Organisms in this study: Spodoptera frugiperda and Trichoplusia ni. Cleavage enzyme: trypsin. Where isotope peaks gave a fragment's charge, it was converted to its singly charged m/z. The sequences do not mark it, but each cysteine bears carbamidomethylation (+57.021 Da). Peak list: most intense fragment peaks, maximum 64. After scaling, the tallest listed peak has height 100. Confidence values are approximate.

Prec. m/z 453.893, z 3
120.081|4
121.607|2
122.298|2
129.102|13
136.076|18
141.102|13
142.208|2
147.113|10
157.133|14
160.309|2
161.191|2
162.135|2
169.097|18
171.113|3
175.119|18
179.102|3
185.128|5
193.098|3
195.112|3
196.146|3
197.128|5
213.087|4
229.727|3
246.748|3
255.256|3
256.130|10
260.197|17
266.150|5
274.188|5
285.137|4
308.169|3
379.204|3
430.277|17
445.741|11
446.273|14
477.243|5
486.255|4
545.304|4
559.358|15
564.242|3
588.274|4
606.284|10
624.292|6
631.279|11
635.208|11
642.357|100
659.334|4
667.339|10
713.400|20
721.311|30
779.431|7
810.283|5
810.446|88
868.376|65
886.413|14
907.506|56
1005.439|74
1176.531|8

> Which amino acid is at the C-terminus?
Arginine, i.e. R.

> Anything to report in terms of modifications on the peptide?
Nope.

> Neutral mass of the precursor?
M = (m/z − 1.00728) × 3 = 1358.657 Da.

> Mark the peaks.
1005.44 (y8+) | 868.38 (y7+) | 721.31 (y6+) | 175.12 (y1+) | 157.13 (a2+) | 606.28 (y5+) | 477.24 (y4+) | 185.13 (b2+) | 120.08 (F immonium) | 588.27 (y10++)

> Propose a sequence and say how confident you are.
LAAVHFDENTSR, probability 99%

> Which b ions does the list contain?
b2.

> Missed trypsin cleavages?
No.

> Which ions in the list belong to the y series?
y1, y4, y5, y6, y7, y8 and y10.